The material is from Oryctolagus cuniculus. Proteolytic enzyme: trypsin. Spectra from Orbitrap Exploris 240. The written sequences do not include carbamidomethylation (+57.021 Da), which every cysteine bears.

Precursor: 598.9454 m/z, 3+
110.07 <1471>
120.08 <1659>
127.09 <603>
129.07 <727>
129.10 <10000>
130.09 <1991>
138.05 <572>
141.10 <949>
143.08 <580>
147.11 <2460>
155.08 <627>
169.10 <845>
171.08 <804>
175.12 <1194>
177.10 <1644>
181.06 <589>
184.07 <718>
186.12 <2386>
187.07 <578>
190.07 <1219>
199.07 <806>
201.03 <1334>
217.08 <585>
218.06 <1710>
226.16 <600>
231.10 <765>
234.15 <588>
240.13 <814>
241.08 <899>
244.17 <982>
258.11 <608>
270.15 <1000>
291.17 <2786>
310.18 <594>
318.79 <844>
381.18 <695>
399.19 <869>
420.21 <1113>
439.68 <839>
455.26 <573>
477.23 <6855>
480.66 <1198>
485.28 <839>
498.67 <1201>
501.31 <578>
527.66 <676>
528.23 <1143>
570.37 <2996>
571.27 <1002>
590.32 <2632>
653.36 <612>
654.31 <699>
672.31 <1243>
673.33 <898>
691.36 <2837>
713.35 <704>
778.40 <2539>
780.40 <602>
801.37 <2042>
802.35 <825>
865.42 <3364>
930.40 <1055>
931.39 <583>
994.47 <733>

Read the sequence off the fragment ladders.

Charge 3+ and m/z 598.9454 put the neutral mass of the precursor at 1793.814 Da.

y series, C-terminal end first, starting from the mass of water plus a proton (19.018):
y1 147.11: +128.09 = K
y2 234.15: +87.04 = S
y3 291.17: +57.02 = G
y4 420.21: +129.04 = E
y5 477.23: +57.02 = G
y6 590.32: +113.09 = L/I
y7 691.36: +101.04 = T
y8 778.40: +87.04 = S
y9 865.42: +87.02 = S
y10 994.47: +129.05 = E
Step from the last y ion to MH+: 800.35 = an unresolved gap

b ions, from the N-terminus, starting at a proton (1.007):
b2 218.06: +217.05 = a gap, perhaps C(+57.02) + G
b? 571.27: +353.21 = an unresolved gap
b? 672.31: +101.04 = T
b? 801.37: +129.06 = E
b? 930.40: +129.03 = E

That gives [217.05 Da][353.21 Da]TEESSTLGEGSK; these steps do not settle the rest. Any L could be I.

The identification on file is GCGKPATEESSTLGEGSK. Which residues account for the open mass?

217.05 Da is GC[Carbamidomethyl], whose residues add up to 217.052.
353.21 Da is GKPA, whose residues add up to 353.206.
The peptide's calculated mass is 1793.810 Da.

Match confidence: 99%
Ion assignments: 129.10 [y1-H2O] | 477.23 [y5] | 865.42 [y9] | 691.36 [y7] | 291.17 [y3] | 590.32 [y6] | 778.40 [y8] | 147.11 [y1] | 186.12 [internal GK] | 801.37 [b8] | 130.09 [y1-NH3] | 218.06 [b2] | 672.31 [b7] | 190.07 [a2] | 528.23 [internal PATEE] | 420.21 [y4] | 930.40 [b9] | 571.27 [b6] | 270.15 [internal PAT] | 141.10 [internal PA-CO] | 399.19 [internal PATE] | 169.10 [internal PA] | 199.07 [internal ES-H2O] | 231.10 [internal TE] | 994.47 [y10] | 654.31 [b7-H2O] | 780.40 [y16-H2O 2+] | 226.16 [internal KP] | 234.15 [y2] | 217.08 [internal ES] | 187.07 [internal GE]